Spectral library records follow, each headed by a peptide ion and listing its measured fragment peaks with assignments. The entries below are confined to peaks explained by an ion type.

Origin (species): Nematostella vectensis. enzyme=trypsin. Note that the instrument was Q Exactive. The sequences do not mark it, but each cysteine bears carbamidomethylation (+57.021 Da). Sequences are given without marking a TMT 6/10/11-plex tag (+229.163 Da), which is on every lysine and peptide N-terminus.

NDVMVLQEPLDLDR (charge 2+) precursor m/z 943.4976
112.087 / 112 <R-NH3 immonium>
158.092 / 71 <y1-NH3>
175.118 / 999 <y1>
201.122 / 47 <int LD-CO>
229.118 / 54 <int LD>
230.169 / 802 <intact tag>
242.148 / 48 <int LQ>
326.170 / 137 <int PLD>
344.211 / 93 <b1>
403.228 / 657 <y3>
459.239 / 843 <b2>
518.253 / 91 <y4>
558.306 / 365 <b3>
689.347 / 463 <b4>
711.366 / 69 <y6-NH3>
728.392 / 510 <y6>
788.414 / 362 <b5>
857.430 / 100 <y7>
901.497 / 226 <b6>
934.978 / 171 <prec-NH3 2+>
1029.551 / 170 <b7>
1098.575 / 210 <y9>
1158.597 / 272 <b8>
1197.636 / 122 <y10>
1328.683 / 228 <y11>
1427.762 / 269 <y12>
Match confidence: 99%

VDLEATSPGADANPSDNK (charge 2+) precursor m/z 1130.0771
230.169 / 999 <intact tag>
301.243 / 163 <a1>
329.237 / 214 <b1>
341.144 / 61 <int PGAD>
376.275 / 195 <y1>
444.264 / 706 <b2>
473.292 / 51 <y2-NH3>
490.317 / 759 <y2>
529.355 / 54 <a3>
557.347 / 201 <b3>
605.343 / 95 <y3>
658.396 / 103 <a4>
686.390 / 512 <b4>
729.433 / 48 <a5>
757.426 / 308 <b5>
789.427 / 592 <y5>
830.479 / 53 <a6>
840.462 / 90 <b6-H2O>
858.474 / 294 <b6>
903.469 / 105 <y6>
917.510 / 71 <a7>
927.492 / 155 <b7-H2O>
945.506 / 261 <b7>
974.507 / 273 <y7>
1089.533 / 65 <y8>
1170.620 / 50 <b10>
1217.592 / 38 <y10>
1285.643 / 96 <b11>
1314.643 / 254 <y11>
1401.677 / 83 <y12>
1470.725 / 67 <b13>
1502.720 / 56 <y13>
Match confidence: 99%

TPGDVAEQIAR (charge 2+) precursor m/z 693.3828
101.071 / 119 <Q immonium>
102.055 / 65 <E immonium>
112.087 / 47 <R-NH3 immonium>
158.092 / 95 <y1-NH3>
175.118 / 451 <y1>
201.087 / 67 <int AE>
229.129 / 65 <y2-NH3>
230.169 / 815 <intact tag>
240.097 / 43 <int EQ-H2O>
246.155 / 47 <y2>
258.108 / 36 <int EQ>
270.107 / 73 <int PGD>
303.222 / 502 <a1>
329.145 / 36 <int AEQ>
331.217 / 672 <b1>
359.239 / 43 <y3>
369.176 / 36 <int PGDV>
428.214 / 34 <int VAEQ>
487.297 / 202 <y4>
528.277 / 38 <y10 2+>
569.253 / 35 <int PGDVAE>
600.316 / 293 <b4>
616.339 / 44 <y5>
687.375 / 89 <y6>
699.385 / 189 <b5>
770.421 / 140 <b6>
786.443 / 414 <y7>
899.462 / 189 <b7>
901.466 / 35 <y8>
958.493 / 93 <y9>
1027.521 / 157 <b8>
1038.519 / 46 <y10-NH3>
1055.543 / 999 <y10>
1140.598 / 43 <b9>
Match confidence: 99%

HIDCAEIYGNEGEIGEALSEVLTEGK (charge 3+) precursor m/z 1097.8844
102.055 / 187 <E immonium>
136.075 / 365 <Y immonium>
230.169 / 576 <intact tag>
258.107 / 152 <int GEA>
371.191 / 160 <int IGEA>
376.274 / 467 <y1>
433.296 / 999 <y2>
480.310 / 181 <b2>
562.337 / 538 <y3>
595.339 / 230 <b3>
663.385 / 919 <y4>
776.468 / 672 <y5>
875.530 / 318 <y6>
955.444 / 999 <b6>
1004.578 / 187 <y7>
1068.531 / 833 <b7>
1091.609 / 249 <y8>
1231.584 / 403 <b8>
1461.787 / 202 <y12>
1531.697 / 152 <b11>
1717.755 / 205 <b13>
Match confidence: 99%